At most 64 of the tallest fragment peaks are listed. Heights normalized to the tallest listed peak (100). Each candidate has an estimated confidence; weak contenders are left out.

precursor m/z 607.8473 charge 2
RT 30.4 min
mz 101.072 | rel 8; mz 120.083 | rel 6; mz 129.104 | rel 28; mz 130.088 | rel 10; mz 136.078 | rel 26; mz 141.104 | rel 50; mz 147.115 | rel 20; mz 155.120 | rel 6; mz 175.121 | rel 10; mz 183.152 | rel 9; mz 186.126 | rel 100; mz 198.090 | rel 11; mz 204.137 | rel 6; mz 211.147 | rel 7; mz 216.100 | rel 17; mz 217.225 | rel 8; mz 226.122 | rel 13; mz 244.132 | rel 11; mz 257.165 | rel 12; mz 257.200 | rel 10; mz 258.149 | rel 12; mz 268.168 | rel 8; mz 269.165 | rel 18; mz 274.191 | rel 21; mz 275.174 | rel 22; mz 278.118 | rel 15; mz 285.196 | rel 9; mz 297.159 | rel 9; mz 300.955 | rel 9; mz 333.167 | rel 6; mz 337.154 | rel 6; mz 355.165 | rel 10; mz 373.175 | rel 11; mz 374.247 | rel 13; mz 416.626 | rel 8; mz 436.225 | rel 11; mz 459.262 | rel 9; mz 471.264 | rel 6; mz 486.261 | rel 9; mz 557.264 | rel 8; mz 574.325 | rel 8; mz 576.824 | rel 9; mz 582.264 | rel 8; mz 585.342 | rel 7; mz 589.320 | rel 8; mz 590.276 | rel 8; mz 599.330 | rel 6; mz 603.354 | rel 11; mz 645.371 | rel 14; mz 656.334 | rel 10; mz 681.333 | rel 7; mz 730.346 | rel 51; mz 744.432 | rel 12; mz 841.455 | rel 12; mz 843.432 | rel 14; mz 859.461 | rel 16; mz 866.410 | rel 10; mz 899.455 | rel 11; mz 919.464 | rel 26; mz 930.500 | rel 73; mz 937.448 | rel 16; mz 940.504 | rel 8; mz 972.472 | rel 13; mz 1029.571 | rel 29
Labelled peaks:
y1 +K 147.115
y2 +Q 275.174
y3 +V 374.247
y5 +AE 574.325
y6 +A 645.371
y7 +V 744.432
y8 +D 859.461
y9 +A 930.500
y10 +V 1029.571
b1 +(cam)-K 186.126
b2 +V 285.196
b4 +AD 471.264
b8 841.455
y1-H2O 129.104
y1-NH3 130.088
y2-H2O 257.165
y2-NH3 258.149
y4-NH3 486.261
b2-NH3 268.168
a2 257.200
parent-NH3^2 599.330
immonium Q 101.072
Likeliest peptide: (cam)-KVADVAAEVQK
Probability: 0.75
Also possible: K(cam)VADVAAEVQK, 0.10

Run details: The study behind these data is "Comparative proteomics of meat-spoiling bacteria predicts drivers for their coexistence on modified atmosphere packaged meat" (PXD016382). Conditions of this sample: material: bacterial cells; medium: meat simulation medium; time: exponential growth phase. The sample was digested using trypsin. Acquired on Q Exactive HF-X with HCD.